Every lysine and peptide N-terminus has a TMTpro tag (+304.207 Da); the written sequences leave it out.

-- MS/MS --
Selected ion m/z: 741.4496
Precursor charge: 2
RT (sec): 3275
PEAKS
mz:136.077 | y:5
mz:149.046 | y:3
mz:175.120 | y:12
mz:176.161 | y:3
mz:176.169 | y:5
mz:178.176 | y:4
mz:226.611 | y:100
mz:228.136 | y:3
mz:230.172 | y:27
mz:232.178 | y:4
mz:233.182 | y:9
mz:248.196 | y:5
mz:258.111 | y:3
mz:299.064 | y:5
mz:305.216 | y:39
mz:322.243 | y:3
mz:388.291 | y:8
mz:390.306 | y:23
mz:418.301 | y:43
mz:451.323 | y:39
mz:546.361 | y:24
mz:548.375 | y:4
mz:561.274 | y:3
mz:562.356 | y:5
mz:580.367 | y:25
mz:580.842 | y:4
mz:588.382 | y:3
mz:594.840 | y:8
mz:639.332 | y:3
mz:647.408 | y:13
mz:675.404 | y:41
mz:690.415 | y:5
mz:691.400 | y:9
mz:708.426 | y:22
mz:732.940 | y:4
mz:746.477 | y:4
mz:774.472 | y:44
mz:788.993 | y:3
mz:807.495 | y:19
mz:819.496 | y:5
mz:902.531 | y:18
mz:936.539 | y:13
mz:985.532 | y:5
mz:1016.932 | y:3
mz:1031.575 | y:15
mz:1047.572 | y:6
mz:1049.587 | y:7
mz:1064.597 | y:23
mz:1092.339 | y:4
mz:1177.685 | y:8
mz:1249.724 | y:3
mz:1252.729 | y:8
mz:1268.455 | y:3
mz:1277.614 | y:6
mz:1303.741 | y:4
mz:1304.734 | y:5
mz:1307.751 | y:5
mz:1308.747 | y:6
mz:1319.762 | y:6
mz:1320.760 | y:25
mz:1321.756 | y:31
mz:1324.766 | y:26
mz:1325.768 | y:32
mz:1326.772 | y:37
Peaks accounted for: 451.32 y1, 580.37 y2, 708.43 y3, 807.50 y4, 936.54 y5, 1064.60 y6, 418.30 b1, 546.36 b2, 675.40 b3, 774.47 b4, 902.53 b5, 1031.58 b6, 562.36 y2-H2O, 690.42 y3-H2O, 691.40 y3-NH3, 1047.57 y6-NH3, 390.31 a1, 647.41 a3, 746.48 a4, 732.94 p-NH3++, 228.14 int VQ, 258.11 int QE, 305.22 whole tag
Suggested sequence: IQEVQEK
ID confidence: firm
Chemical formula: C53[13C]14H114N12[15N]4O20; Backbone bonds with an ion: 6 of 6; Order taken from the database: none

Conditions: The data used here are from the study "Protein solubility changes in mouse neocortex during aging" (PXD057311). The sample derives from Mus musculus. Neocortex tissue fractions run on short gels, in-gel trypsin digestion, TMT 18-plex labelling, pooling, basic pH reverse phase fractionation, nano C18 LC-MS/MS (90 min gradient) in data-dependent HCD mode on an Orbitrap. Conditions of this sample: run type: fraction series; material: neocortex; fraction: basic pH fraction 64. Proteolytic enzyme: trypsin. Spectra were recorded on Orbitrap Exploris 480 using HCD fragmentation.